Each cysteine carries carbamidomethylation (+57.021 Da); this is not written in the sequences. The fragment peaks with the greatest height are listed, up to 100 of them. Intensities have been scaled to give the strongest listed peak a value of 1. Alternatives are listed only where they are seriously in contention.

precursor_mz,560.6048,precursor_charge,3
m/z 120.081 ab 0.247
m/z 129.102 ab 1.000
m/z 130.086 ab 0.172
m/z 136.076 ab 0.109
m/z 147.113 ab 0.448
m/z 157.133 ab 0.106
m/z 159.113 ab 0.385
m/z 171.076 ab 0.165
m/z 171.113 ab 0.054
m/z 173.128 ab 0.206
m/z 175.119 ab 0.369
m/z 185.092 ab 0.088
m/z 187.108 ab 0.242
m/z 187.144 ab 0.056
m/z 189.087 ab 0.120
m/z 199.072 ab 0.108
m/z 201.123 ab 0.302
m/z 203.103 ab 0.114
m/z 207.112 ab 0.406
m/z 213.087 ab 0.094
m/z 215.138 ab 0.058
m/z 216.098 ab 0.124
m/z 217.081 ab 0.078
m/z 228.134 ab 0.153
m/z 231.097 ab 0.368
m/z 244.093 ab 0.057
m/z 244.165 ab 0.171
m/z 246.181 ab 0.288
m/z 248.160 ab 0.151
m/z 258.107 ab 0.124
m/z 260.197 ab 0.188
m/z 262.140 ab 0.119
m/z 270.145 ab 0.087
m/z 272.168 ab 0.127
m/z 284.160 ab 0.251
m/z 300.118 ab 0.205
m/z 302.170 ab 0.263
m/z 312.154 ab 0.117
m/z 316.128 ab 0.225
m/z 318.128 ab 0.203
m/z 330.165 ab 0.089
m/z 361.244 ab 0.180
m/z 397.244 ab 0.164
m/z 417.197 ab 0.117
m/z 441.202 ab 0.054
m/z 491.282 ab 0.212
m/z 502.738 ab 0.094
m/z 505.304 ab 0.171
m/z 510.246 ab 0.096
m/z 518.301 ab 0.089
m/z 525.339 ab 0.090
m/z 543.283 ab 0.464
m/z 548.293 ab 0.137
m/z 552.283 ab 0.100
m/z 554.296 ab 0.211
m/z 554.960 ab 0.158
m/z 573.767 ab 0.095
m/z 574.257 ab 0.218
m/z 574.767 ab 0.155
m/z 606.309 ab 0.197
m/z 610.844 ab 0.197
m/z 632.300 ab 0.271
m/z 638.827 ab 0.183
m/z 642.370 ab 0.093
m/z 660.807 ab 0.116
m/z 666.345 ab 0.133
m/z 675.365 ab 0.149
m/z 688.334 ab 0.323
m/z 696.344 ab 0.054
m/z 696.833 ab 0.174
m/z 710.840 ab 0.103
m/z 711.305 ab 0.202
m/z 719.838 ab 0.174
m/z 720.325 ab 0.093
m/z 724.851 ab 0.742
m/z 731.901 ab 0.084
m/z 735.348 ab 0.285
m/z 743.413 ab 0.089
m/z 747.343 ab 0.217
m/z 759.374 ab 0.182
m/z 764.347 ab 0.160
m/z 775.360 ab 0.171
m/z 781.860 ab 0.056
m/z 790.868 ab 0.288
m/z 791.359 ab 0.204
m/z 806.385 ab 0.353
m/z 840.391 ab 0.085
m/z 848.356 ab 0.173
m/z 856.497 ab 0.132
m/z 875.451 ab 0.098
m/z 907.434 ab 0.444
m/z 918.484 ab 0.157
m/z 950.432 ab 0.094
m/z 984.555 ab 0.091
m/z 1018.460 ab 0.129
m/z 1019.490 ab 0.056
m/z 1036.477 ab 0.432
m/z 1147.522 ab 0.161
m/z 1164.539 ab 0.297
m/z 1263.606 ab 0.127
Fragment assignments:
- y1-H2O, 129.102
- y1-NH3, 130.086
- y1, 147.113
- a2, 159.113
- b2, 187.108
- y2, 262.140
- b3-H2O, 270.145
- internal-STE-H2O, 300.118
- internal-TEV-H2O, 312.154
- internal-STE, 318.128
- internal-TEV, 330.165
- b4, 417.197
- y4, 491.282
- y10-H2O²⁺, 573.767
- y10-NH3²⁺, 574.257
- y5, 606.309
- y11²⁺, 632.300
- y12²⁺, 696.833
- y6, 735.348
- y14-H2O²⁺, 781.860
- y14²⁺, 790.868
- y7, 806.385
- y8, 907.434
- y9-H2O, 1018.460
- y9, 1036.477
- y10-NH3, 1147.522
- y10, 1164.539
- y11, 1263.606
Best candidate: VSTEVQETAEDTKDK
Confidence in the match: confident
Chemical formula: C68H114N18O31 | Monoisotopic mass: 1678.7897 Da | Mass error: +1.7 ppm | Explained intensity: 37% | Observed mass: 1678.793 Da | Stretches of unproven order: T12-K13

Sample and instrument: Organism: Nasonia vitripennis. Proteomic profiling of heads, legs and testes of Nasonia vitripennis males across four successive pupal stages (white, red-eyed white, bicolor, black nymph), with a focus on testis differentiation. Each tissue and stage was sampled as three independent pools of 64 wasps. Digestion enzyme: trypsin. The instrument used was Q Exactive HF.